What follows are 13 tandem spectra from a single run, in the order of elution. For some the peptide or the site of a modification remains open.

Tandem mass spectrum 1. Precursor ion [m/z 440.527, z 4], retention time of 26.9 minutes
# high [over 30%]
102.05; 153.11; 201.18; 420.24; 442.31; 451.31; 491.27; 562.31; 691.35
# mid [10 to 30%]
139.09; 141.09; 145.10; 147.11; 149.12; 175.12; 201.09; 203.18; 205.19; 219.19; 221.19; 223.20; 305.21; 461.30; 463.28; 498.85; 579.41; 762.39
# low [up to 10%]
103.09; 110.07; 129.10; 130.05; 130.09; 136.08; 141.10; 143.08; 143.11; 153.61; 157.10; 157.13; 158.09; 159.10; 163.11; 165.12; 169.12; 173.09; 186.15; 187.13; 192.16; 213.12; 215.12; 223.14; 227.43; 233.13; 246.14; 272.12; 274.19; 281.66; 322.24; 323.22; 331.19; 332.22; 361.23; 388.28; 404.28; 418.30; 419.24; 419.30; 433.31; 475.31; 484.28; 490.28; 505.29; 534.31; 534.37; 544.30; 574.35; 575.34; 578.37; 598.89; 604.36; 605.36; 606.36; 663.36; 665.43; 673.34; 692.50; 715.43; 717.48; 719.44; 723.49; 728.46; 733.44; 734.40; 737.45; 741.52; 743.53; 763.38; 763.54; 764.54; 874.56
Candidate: [iTRAQ8plex]-DAAEAIK[iTRAQ8plex]K[iTRAQ8plex] picked at isotope +1
Estimated confidence: 0.99
Close rivals: -
Calculated monoisotopic mass: 1757.0815 Da
Bonds covered: 7 of 7
Labelled peaks: y1 +K[iTRAQ8plex] at 451.31; y2^2 +K[iTRAQ8plex] at 442.31; y3^2 +I at 498.85; y4^2 +A at 534.37; y5^2 +E at 598.89; b1 +[iTRAQ8plex]-D at 420.24; b2 +A at 491.27; b3 +A at 562.31; b4 +E at 691.35; b5 +A at 762.39; y1-18 at 433.31; b3-18 at 544.30; b4-18 at 673.34; a2 at 463.28; a5 at 734.40; int(AAE) at 272.12; E immonium at 102.05; whole tag at 305.21

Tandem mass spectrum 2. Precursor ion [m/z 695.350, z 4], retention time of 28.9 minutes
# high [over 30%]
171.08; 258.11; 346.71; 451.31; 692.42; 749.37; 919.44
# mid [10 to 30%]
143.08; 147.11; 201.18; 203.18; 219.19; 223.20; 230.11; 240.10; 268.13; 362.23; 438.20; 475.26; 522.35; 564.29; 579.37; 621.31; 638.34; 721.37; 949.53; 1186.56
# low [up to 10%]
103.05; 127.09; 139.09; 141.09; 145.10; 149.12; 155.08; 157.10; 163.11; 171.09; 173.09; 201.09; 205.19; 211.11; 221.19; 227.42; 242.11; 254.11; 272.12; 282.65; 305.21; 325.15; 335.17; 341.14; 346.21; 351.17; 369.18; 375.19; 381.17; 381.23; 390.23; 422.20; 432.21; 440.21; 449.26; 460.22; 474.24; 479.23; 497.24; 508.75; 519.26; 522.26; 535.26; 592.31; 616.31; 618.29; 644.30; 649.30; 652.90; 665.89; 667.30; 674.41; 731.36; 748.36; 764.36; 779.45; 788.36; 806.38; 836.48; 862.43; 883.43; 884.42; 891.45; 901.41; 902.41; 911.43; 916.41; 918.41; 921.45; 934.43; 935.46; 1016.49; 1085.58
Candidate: [iTRAQ8plex]-GSDGQP[Oxidation]GPP[Oxidation]GPP[Oxidation]GTAGFP[Oxidation]GSP[Oxidation]GAK[iTRAQ8plex]
Estimated confidence: 0.70
Close rivals: -
Labelled peaks: y1 +K[iTRAQ8plex] at 451.31; y2 +A at 522.35; y3 +G at 579.37; y4 +P[Oxidation] at 692.42; y4^2 at 346.71; y5 +S at 779.45; y5^2 at 390.23; y6 +G at 836.48; y7 +P[Oxidation] at 949.53; y7^2 at 475.26; b1 +[iTRAQ8plex]-G at 362.23; b2 +S at 449.26; b3 +D at 564.29; b4 +G at 621.31; b5 +Q at 749.37; b6 +P[Oxidation] at 862.43; b7 +G at 919.44; b8 +P at 1016.49; b10 +P[Oxidation]G at 1186.56; y4-18 at 674.41; y5-18^2 at 381.23; y17-18^2 at 921.45; b5-18 at 731.36; b7-18 at 901.41; b7-17 at 902.41; a5 at 721.37; int(GP-28) at 127.09; int(P[Oxidation]G-28) at 143.08; int(GP) at 155.08; int(P[Oxidation]G) at 171.08; int(PP[Oxidation]) at 211.11; int(GTA) at 230.11; int(P[Oxidation]GS-18) at 240.10; int(QP[Oxidation]) at 242.11; int(P[Oxidation]GT-18) at 254.11; int(P[Oxidation]GS) at 258.11; int(P[Oxidation]GP) at 268.13; int(P[Oxidation]GT) at 272.12; int(PP[Oxidation]GT) at 369.18; int(P[Oxidation]GPP[Oxidation]) at 381.17; int(P[Oxidation]GPP[Oxidation]G) at 438.20; int(PP[Oxidation]GTA) at 440.21; int(PP[Oxidation]GTAG) at 497.24; whole tag at 305.21

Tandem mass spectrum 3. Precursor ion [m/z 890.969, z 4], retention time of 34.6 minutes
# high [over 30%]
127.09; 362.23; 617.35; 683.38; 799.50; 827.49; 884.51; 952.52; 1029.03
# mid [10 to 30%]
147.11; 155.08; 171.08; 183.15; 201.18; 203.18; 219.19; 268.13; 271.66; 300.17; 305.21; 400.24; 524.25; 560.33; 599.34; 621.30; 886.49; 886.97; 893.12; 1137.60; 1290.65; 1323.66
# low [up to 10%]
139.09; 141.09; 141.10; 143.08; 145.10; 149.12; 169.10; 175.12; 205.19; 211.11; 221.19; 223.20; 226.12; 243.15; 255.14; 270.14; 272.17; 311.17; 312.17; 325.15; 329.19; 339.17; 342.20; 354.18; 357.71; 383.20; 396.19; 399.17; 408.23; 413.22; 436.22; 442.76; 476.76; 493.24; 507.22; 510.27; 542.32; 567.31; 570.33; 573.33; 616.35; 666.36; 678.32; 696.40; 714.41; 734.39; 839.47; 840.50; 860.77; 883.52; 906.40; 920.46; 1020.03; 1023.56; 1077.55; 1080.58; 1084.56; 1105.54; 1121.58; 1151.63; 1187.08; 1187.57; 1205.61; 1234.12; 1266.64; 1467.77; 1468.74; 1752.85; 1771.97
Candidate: [iTRAQ8plex]-GPTGPIGPP[Oxidation]GP[Oxidation]AGQP[Oxidation]GDK[iTRAQ8plex]GEGGAP[Oxidation]GVP[Oxidation]GIAGPR
Estimated confidence: 0.65
Close rivals: -
Labelled peaks: y1 +R at 175.12; y2 +P at 272.17; y3 +G at 329.19; y6 +GIA at 570.33; y7 +P[Oxidation] at 683.38; y7^2 at 342.20; y9 +GV at 839.47; y10 +P[Oxidation] at 952.52; y10^2 at 476.76; y11 +A at 1023.56; y12 +G at 1080.58; y13 +G at 1137.60; y14 +E at 1266.64; y15 +G at 1323.66; y23^2 at 1205.61; y24^2 +G at 1234.12; y25^2 +P[Oxidation] at 1290.65; y25^3 at 860.77; y26^3 +P at 893.12; b1 +[iTRAQ8plex]-G at 362.23; b3 +PT at 560.33; b4 +G at 617.35; b5 +P at 714.41; b6 +I at 827.49; b7 +G at 884.51; b10 +PP[Oxidation]G at 1151.63; y2-17 at 255.14; y3-17 at 312.17; y4-17 at 383.20; y7-17 at 666.36; b3-18 at 542.32; b4-18 at 599.34; b5-18 at 696.40; a6 at 799.50; int(GP-28) at 127.09; int(P[Oxidation]G-28) at 143.08; int(GP) at 155.08; int(P[Oxidation]G) at 171.08; int(PP[Oxidation]) at 211.11; int(AGP) at 226.12; int(GPP[Oxidation]) at 268.13; int(P[Oxidation]GV) at 270.14; int(GPP[Oxidation]G) at 325.15; int(DK[iTRAQ8plex]GE) at 734.39

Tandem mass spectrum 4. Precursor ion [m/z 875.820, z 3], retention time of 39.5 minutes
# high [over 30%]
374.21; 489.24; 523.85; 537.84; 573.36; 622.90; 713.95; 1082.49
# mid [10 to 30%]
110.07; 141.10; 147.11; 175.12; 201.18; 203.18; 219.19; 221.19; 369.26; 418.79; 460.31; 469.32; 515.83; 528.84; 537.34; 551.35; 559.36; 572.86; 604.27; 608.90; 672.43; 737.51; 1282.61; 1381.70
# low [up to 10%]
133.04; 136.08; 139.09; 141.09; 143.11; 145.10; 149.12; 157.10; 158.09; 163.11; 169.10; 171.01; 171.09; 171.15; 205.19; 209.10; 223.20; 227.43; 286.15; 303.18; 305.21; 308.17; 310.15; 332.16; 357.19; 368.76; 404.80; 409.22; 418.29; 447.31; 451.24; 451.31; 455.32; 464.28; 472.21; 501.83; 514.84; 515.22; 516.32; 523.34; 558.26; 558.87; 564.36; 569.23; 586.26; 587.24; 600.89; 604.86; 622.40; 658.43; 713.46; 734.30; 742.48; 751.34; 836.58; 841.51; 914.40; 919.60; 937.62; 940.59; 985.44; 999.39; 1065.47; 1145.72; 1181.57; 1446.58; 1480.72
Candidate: [iTRAQ8plex]-K[iTRAQ8plex]VTHAVVTVPAYFN[Deamidated]DAQR
Estimated confidence: 0.99
Close rivals: -
Calculated monoisotopic mass: 2624.4536 Da
Bonds covered: 17 of 17
Labelled peaks: y1 +R at 175.12; y2 +Q at 303.18; y3 +A at 374.21; y4 +D at 489.24; y5 +N[Deamidated] at 604.27; y6 +F at 751.34; y7 +Y at 914.40; y8 +A at 985.44; y9 +P at 1082.49; y10 +V at 1181.57; y11 +T at 1282.61; y12 +V at 1381.70; y13 +V at 1480.72; b1 +[iTRAQ8plex]-K[iTRAQ8plex] at 737.51; b1^2 at 369.26; b2 +V at 836.58; b2^2 at 418.79; b3 +T at 937.62; b3^2 at 469.32; b4^2 +H at 537.84; b5 +A at 1145.72; b5^2 at 573.36; b6^2 +V at 622.90; b7^2 +V at 672.43; y1-17 at 158.09; y2-17 at 286.15; y3-17 at 357.19; y4-17 at 472.21; y5-18 at 586.26; y5-17 at 587.24; y6-17 at 734.30; y9-17 at 1065.47; b3-18 at 919.60; b3-18^2 at 460.31; b4-18^2 at 528.84; b5-18^2 at 564.36; b8-18^2 at 713.95; int(PA-28) at 141.10; int(PA) at 169.10; int(HA) at 209.10; int(HAV) at 308.17; int(PAY) at 332.16; int(VTHA) at 409.22; H immonium at 110.07; Y immonium at 136.08; whole tag at 305.21

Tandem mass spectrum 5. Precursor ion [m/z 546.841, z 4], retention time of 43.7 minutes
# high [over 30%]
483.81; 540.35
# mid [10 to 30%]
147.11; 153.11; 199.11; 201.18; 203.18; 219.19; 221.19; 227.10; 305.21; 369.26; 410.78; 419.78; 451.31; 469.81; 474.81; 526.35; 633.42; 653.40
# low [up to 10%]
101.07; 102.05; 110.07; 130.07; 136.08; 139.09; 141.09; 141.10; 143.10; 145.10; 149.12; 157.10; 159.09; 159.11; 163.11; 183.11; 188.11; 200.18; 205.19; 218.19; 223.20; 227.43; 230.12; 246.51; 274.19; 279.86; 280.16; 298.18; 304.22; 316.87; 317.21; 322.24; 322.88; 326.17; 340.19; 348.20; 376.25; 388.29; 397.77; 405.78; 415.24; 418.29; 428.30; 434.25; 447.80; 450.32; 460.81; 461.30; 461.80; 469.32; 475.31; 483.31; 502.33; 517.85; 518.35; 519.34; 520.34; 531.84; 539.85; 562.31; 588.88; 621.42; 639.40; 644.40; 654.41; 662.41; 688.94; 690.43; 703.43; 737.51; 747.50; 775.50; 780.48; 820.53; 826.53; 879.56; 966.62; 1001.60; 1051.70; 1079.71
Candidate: [iTRAQ8plex]-K[iTRAQ8plex]TQIPEVFLS[Dehydrated]K[iTRAQ8plex]
Estimated confidence: 0.90
Close rivals: -
Calculated monoisotopic mass: 2183.3446 Da
Bonds covered: 10 of 10
Labelled peaks: y1 +K[iTRAQ8plex] at 451.31; y2 +S[Dehydrated] at 520.34; y3 +L at 633.42; y3^2 at 317.21; y4 +F at 780.48; y5 +V at 879.56; b1 +[iTRAQ8plex]-K[iTRAQ8plex] at 737.51; b1^2 at 369.26; b2^2 +T at 419.78; b3 +Q at 966.62; b3^2 at 483.81; b4 +I at 1079.71; b4^2 at 540.35; b5^2 +P at 588.88; b6^2 +E at 653.40; y2-18 at 502.33; b2-18^2 at 410.78; b3-18^2 at 474.81; b4-17^2 at 531.84; b6-18^2 at 644.40; a4 at 1051.70; int(LS[Dehydrated]) at 183.11; int(PE-28) at 199.11; int(PE) at 227.10; int(PEV) at 326.17; int(IPE) at 340.19; Q immonium at 101.07; E immonium at 102.05; whole tag at 305.21

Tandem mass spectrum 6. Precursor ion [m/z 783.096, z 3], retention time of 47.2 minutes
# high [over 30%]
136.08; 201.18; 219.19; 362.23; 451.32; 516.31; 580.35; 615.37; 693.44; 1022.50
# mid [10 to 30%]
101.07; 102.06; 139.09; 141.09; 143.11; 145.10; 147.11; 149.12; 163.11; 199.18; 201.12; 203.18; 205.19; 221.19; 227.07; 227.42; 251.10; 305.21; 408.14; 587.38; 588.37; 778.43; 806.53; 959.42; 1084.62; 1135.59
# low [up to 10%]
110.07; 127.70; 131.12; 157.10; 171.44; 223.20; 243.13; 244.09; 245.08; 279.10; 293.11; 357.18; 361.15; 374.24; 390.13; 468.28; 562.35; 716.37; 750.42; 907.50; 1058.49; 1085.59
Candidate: [iTRAQ8plex]-GPGVYEDLQNYILEK[iTRAQ8plex] picked at isotope +1
Estimated confidence: 0.80
Close rivals: [iTRAQ8plex]-GPGVYEDLQN[Deamidated]YILEK[iTRAQ8plex] (prob. 0.20)
Labelled peaks (top candidate): y1 +K[iTRAQ8plex] at 451.32; y2 +E at 580.35; y3 +L at 693.44; y4 +I at 806.53; b1 +[iTRAQ8plex]-G at 362.23; b3 +PG at 516.31; b4 +V at 615.37; b5 +Y at 778.43; b7 +ED at 1022.50; b8 +L at 1135.59; y2-18 at 562.35; a4 at 587.38; int(LE) at 243.13; int(YE) at 293.11; int(DLQ) at 357.18; int(YED) at 408.14; Q immonium at 101.07; E immonium at 102.06; Y immonium at 136.08; whole tag at 305.21

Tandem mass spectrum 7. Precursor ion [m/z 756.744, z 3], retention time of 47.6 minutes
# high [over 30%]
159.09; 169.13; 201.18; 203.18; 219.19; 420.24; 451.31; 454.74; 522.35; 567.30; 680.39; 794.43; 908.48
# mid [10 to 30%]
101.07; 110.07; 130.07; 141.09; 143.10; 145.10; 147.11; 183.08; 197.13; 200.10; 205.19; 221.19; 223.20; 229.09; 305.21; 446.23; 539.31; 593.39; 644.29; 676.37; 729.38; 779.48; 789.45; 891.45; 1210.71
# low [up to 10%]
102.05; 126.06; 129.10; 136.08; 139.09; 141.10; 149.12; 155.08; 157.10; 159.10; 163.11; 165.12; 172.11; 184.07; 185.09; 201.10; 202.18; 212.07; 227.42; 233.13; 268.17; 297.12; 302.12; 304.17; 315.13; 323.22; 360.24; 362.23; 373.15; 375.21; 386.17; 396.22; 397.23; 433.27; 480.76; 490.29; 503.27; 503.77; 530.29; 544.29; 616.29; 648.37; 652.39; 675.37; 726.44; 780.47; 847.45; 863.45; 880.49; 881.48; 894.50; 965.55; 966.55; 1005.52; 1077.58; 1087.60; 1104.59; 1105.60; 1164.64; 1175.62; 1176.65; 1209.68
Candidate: [iTRAQ8plex]-N[Deamidated]FINNPVAQADWAAK[iTRAQ8plex]
Estimated confidence: 0.99
Close rivals: -
Calculated monoisotopic mass: 2267.2160 Da
Bonds covered: 14 of 14
Labelled peaks: y1 +K[iTRAQ8plex] at 451.31; y2 +A at 522.35; y3 +A at 593.39; y4 +W at 779.48; y5 +D at 894.50; y6 +A at 965.55; y8 +AQ at 1164.64; b1 +[iTRAQ8plex]-N[Deamidated] at 420.24; b2 +F at 567.30; b3 +I at 680.39; b4 +N at 794.43; b5 +N at 908.48; b6 +P at 1005.52; b7 +V at 1104.59; b8 +A at 1175.62; y11-17^2 at 729.38; b5-17 at 891.45; a2 at 539.31; a3 at 652.39; int(PV-28) at 169.13; int(AQ-28) at 172.11; int(PV) at 197.13; int(AQ) at 200.10; int(NN) at 229.09; int(PVA) at 268.17; int(QAD) at 315.13; int(ADW) at 373.15; int(AQAD) at 386.17; int(PVAQ) at 396.22; Q immonium at 101.07; W immonium at 159.09; whole tag at 305.21; y6 isotope at 966.55; b7 isotope at 1105.60

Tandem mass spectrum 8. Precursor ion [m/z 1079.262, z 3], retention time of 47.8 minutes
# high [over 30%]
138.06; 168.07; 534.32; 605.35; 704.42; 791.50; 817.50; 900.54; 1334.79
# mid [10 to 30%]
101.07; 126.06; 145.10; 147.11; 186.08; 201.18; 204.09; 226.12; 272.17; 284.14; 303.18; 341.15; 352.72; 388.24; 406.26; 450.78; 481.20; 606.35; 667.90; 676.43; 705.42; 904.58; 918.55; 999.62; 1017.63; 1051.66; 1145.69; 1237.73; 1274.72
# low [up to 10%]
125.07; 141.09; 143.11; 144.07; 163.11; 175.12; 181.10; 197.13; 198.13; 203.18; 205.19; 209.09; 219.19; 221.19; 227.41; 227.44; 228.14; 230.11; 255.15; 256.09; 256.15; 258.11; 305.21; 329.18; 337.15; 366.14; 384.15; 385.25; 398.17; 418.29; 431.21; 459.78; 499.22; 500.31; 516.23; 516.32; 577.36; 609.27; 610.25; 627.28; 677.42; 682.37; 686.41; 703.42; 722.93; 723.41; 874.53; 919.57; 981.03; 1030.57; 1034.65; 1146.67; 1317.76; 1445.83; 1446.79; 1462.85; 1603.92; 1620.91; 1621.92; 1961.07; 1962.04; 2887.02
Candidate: [iTRAQ8plex]-TQAVLTVQEPQDGTQPWFISK[iTRAQ8plex]PR picked at isotope +1
Estimated confidence: 0.99
Close rivals: -
Calculated monoisotopic mass: 3233.7658 Da
Bonds covered: 18 of 22
Labelled peaks: y1 +R at 175.12; y2 +P at 272.17; y4 +SK[iTRAQ8plex] at 791.50; y5 +I at 904.58; y6 +F at 1051.66; y7 +W at 1237.73; y8 +P at 1334.79; y8^2 at 667.90; y9 +Q at 1462.85; y11 +GT at 1620.91; y14 +PQD at 1961.07; y14^2 at 981.03; b1 +[iTRAQ8plex]-T at 406.26; b2 +Q at 534.32; b3 +A at 605.35; b4 +V at 704.42; b5 +L at 817.50; b6 +T at 918.55; b7 +V at 1017.63; b8 +Q at 1145.69; b9 +E at 1274.72; y2-17 at 255.15; y8-17 at 1317.76; y9-17 at 1445.83; y9-18^2 at 722.93; y9-17^2 at 723.41; y11-17 at 1603.92; b2-18 at 516.32; b4-18 at 686.41; b6-18 at 900.54; b7-18 at 999.62; a3 at 577.36; a4 at 676.43; int(PQ-28) at 198.13; int(PQ) at 226.12; int(VQ) at 228.14; int(TQ) at 230.11; int(PW-28) at 256.15; int(QE) at 258.11; int(PW) at 284.14; int(TVQ) at 329.18; int(PQD) at 341.15; int(AVLT) at 385.25; int(PQDG) at 398.17; int(PWF) at 431.21; int(PQDGT) at 499.22; int(PQDGTQ) at 627.28; Q immonium at 101.07; whole tag at 305.21; y11 isotope at 1621.92

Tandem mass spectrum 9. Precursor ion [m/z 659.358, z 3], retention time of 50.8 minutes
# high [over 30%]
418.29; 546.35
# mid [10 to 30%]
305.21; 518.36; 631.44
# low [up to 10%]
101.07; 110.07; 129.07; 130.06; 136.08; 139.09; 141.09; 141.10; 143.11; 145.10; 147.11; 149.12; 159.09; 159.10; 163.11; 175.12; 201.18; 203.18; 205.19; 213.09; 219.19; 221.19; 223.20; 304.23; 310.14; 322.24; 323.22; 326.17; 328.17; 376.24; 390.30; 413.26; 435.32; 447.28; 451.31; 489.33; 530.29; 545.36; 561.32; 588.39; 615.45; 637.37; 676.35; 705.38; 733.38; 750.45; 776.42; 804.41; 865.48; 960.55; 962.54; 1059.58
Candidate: [iTRAQ8plex]-AANN[Deamidated]GALPPDLSYIVR
Estimated confidence: 0.85
Close rivals: -
Calculated monoisotopic mass: 1975.0681 Da
Bonds covered: 12 of 15
Labelled peaks: y1 +R at 175.12; y5 at 637.37; y6 +L at 750.45; y7 +D at 865.48; y8 +P at 962.54; y9 +P at 1059.58; y9^2 at 530.29; b1 +[iTRAQ8plex]-A at 376.24; b2 +A at 447.28; b3 +N at 561.32; b4 +N[Deamidated] at 676.35; b5 +G at 733.38; b6 +A at 804.41; a6 at 776.42; Y immonium at 136.08

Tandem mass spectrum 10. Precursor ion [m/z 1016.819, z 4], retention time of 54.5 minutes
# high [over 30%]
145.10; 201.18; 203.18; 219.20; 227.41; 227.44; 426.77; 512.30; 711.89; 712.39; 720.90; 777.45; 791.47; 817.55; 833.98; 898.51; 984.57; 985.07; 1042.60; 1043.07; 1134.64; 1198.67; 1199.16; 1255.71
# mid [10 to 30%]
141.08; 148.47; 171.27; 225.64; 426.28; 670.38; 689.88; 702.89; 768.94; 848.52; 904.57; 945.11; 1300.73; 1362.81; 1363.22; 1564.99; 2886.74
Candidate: [iTRAQ8plex]-K[iTRAQ8plex]DGNASGTTLLEALDC[Carbamidomethyl]ILPPTRPTDK[iTRAQ8plex]PLR picked at isotope +2
Estimated confidence: 0.90
Close rivals: -
Calculated monoisotopic mass: 4061.2711 Da
Bonds covered: 11 of 28
Labelled peaks: y4 at 817.55; y11^2 at 791.47; y13^2 +IL at 904.57; y14^2 +C[Carbamidomethyl] at 984.57; y18^2 at 1198.67; b2^2 +[iTRAQ8plex]-K[iTRAQ8plex]D at 426.77; b4^2 +GN at 512.30; b8^2 at 670.38; b9^2 +T at 720.90; b10^2 +L at 777.45; b11^2 +L at 833.98; b12^2 +E at 898.51; b9-18^2 at 711.89; b9-17^2 at 712.39; b10-17^2 at 768.94; y14^2 isotope at 985.07

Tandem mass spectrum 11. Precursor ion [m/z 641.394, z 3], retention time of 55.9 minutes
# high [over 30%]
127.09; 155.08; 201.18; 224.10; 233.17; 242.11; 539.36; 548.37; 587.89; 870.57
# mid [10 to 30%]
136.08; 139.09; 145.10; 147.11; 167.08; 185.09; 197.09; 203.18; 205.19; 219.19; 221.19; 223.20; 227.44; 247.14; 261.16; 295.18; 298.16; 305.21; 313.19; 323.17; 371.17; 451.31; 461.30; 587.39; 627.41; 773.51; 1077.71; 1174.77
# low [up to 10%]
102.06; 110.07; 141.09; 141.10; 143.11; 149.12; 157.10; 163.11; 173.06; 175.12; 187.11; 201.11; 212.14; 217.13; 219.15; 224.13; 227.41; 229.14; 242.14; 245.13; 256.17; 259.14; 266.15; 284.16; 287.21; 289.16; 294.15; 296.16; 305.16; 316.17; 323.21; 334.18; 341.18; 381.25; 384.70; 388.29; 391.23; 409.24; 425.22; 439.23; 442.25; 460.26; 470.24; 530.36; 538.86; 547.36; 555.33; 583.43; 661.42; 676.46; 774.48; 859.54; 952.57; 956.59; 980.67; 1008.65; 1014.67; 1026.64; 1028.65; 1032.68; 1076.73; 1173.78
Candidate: GPSVFIFPPK[iTRAQ8plex]PK[iTRAQ8plex]
Estimated confidence: 0.99
Close rivals: -
Calculated monoisotopic mass: 1921.1651 Da
Bonds covered: 9 of 11
Labelled peaks: y1 +K[iTRAQ8plex] at 451.31; y2 +P at 548.37; y3 +K[iTRAQ8plex] at 980.67; y4 +P at 1077.71; y4^2 at 539.36; y5 +P at 1174.77; y5^2 at 587.89; y6^2 +F at 661.42; b2 +GP at 155.08; b3 +S at 242.11; b4 +V at 341.18; y2-18 at 530.36; b3-18 at 224.10; b4-18 at 323.17; b5-18 at 470.24; a2 at 127.09; a4 at 313.19; int(PSV-18) at 266.15; int(PSV) at 284.16; int(SVF) at 334.18; int(PPK[iTRAQ8plex]) at 627.41; int(FPPK[iTRAQ8plex]) at 774.48

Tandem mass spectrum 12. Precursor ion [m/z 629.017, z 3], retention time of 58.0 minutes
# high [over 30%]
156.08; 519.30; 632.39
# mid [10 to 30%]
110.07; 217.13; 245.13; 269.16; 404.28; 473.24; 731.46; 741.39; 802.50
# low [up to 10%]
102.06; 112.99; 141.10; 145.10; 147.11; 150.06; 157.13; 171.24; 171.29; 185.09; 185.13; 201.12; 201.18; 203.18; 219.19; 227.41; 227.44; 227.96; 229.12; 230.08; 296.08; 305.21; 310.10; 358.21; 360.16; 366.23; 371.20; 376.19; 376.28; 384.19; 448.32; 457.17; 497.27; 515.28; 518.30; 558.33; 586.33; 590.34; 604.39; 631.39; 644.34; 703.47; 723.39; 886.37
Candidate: [iTRAQ8plex]-VDIVAINDPFIDLH
Estimated confidence: 0.99
Close rivals: -
Calculated monoisotopic mass: 1884.0300 Da
Bonds covered: 11 of 13
Labelled peaks: y1 +H at 156.08; y2 +L at 269.16; y3 +D at 384.19; y4 +I at 497.27; y5 +F at 644.34; y6 +P at 741.39; y6^2 at 371.20; b1 +[iTRAQ8plex]-V at 404.28; b2 +D at 519.30; b3 +I at 632.39; b4 +V at 731.46; b5 +A at 802.50; y6-18 at 723.39; a1 at 376.28; a3 at 604.39; a4 at 703.47; int(AI-28) at 157.13; int(AI) at 185.13; int(DI-28) at 201.12; int(PF-28) at 217.13; int(DI) at 229.12; int(ND) at 230.08; int(PF) at 245.13; int(PFI) at 358.21; int(DPF) at 360.16; int(FID) at 376.19; int(DPFI) at 473.24; H immonium at 110.07

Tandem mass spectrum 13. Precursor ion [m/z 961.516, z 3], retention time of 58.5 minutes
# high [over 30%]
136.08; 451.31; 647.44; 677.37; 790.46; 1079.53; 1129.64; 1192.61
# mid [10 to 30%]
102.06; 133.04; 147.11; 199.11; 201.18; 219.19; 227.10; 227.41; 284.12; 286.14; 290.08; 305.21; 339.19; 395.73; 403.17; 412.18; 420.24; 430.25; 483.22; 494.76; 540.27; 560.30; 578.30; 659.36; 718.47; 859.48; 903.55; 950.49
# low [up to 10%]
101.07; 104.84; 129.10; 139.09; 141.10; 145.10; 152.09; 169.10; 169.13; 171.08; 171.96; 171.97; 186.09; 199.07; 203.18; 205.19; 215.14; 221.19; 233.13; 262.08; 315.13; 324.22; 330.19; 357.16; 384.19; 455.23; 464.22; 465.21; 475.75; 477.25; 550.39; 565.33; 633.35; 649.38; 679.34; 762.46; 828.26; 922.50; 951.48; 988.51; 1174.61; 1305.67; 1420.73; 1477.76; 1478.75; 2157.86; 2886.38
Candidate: [iTRAQ8plex]-DGTVLC[Carbamidomethyl]ELIN[Deamidated]GLYPEGQAPVK[iTRAQ8plex]
Estimated confidence: 0.90
Close rivals: -
Calculated monoisotopic mass: 2881.5357 Da
Bonds covered: 15 of 20
Labelled peaks: y1 +K[iTRAQ8plex] at 451.31; y2 +V at 550.39; y3 +P at 647.44; y3^2 at 324.22; y4 +A at 718.47; y6 +GQ at 903.55; y8 +PE at 1129.64; y8^2 at 565.33; b1 +[iTRAQ8plex]-D at 420.24; b2 +G at 477.25; b3 +T at 578.30; b4 +V at 677.37; b5 +L at 790.46; b6 +C[Carbamidomethyl] at 950.49; b7 +E at 1079.53; b8 +L at 1192.61; b10 +IN[Deamidated] at 1420.73; b3-18 at 560.30; b4-18 at 659.36; b8-18 at 1174.61; a5 at 762.46; int(AP-28) at 141.10; int(AP) at 169.10; int(GQ) at 186.09; int(PE-28) at 199.11; int(PE) at 227.10; int(C[Carbamidomethyl]E-28) at 262.08; int(PEG) at 284.12; int(C[Carbamidomethyl]E) at 290.08; int(EGQ) at 315.13; int(LC[Carbamidomethyl]E) at 403.17; int(PEGQ) at 412.18; int(PEGQA) at 483.22; Q immonium at 101.07; E immonium at 102.06; C(cam) immonium at 133.04; Y immonium at 136.08

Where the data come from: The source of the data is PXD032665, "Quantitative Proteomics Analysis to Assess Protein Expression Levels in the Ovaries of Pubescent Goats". The specimen is from Capra hircus. Conditions of this sample: strain: Anhui white goat; material: ovary; itraq mix: prepubertal and pubertal ovaries. The proteins had been digested by trypsin. Acquisition was done on Q Exactive HF.